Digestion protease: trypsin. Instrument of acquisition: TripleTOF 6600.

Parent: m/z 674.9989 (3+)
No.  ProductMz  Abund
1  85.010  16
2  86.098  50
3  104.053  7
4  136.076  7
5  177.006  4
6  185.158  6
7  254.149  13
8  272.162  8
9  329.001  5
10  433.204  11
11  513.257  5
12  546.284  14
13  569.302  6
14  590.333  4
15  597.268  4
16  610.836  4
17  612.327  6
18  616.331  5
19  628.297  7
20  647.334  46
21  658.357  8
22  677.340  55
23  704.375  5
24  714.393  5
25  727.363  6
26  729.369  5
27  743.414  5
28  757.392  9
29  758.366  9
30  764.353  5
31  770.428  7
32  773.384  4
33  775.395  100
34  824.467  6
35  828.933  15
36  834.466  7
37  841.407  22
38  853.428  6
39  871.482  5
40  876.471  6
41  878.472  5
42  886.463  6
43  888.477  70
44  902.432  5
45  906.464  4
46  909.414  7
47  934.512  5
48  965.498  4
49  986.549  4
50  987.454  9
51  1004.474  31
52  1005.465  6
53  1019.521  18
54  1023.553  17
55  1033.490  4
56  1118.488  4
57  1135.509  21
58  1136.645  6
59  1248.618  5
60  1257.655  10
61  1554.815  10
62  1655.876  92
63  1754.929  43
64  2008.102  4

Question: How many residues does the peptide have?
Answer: Number of residues: 17.

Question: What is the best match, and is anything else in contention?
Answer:
#1 LANDVDVNYMIQTLREE, almost certain

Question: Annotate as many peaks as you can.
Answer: y6 at 775.395, y7 at 888.477, imm L/I at 86.098, y5 at 647.334, b9 at 1004.474, b8 at 841.407, b10 at 1135.509, y8 at 1019.521, y4 at 546.284, y3 at 433.204, y6-17 at 758.366, y6-18 at 757.392, b9-17 at 987.454, imm M at 104.053, imm Y at 136.076, b6 at 628.297, b7 at 727.363, b10-17 at 1118.488